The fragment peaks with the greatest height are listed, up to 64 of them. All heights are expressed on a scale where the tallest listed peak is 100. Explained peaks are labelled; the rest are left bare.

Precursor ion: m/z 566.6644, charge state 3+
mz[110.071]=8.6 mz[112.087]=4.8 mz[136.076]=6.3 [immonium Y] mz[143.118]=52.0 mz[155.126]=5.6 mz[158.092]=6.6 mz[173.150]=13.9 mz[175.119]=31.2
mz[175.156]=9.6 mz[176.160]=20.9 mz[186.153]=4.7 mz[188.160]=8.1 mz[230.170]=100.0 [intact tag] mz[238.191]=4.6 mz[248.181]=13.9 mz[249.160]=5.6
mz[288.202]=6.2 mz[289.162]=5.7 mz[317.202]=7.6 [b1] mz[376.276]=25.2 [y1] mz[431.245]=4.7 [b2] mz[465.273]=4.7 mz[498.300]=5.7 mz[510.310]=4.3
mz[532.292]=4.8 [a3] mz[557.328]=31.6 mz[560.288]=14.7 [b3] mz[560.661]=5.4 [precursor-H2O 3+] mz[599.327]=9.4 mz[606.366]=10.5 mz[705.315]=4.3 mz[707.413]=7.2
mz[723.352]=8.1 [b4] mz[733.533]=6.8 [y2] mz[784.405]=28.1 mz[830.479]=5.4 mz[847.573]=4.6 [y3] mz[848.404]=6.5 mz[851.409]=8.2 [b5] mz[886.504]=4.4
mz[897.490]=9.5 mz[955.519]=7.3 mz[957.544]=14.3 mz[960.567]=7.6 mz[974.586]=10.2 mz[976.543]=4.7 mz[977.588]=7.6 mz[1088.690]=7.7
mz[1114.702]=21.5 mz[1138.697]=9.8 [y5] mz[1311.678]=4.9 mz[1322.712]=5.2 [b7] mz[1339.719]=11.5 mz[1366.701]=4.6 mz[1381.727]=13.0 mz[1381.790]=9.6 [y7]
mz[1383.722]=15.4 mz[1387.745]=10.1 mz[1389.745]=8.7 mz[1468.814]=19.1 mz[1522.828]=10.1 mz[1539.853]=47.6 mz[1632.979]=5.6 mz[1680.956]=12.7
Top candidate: [+229.1629]-SNEYQNK[+229.1629]K[+229.1629]
Confidence: confident
Runners-up: none
Calculated monoisotopic mass: 1696.9717 Da
Backbone bonds with an ion: 7 of 7
Source protein: Fructose-1,6-bisphosphatase class 3 (fbp, Q99RB9)
Location: 159-166
Species: Staphylococcus aureus
Measured neutral mass: 1696.971 Da
Order not fixed by the main ion series: none

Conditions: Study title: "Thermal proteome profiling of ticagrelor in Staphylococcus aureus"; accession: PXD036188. The analysed material came from Staphylococcus aureus. Conditions of this sample: tmt mix: ticagrelor doses and temperatures (2D thermal proteome profiling). The proteins had been digested by trypsin. Data were collected on Q Exactive.